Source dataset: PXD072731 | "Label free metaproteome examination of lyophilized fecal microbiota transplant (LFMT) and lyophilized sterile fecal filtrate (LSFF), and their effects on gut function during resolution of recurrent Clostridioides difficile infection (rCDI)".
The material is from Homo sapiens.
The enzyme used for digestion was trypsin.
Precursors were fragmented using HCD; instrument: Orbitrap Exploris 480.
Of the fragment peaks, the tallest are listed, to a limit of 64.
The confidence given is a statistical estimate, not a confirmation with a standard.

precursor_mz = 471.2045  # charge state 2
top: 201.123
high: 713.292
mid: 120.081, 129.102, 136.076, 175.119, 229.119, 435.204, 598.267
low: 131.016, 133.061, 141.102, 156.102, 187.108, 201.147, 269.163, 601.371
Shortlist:
* DIDYMER	0.98
Monoisotopic mass: 940.3960 Da
Intensity explained: 82%
Bonds covered: 4 of 6
Measured neutral mass: 940.394 Da
Peptide ends: one end was not made by the enzyme
Order not fixed by the main ion series: D1-I2, M5-E6
Assignments:
Y immonium 136.076
y1 175.119
a2 201.123
b2 229.119
y3 435.204
y4 598.267
y5 713.292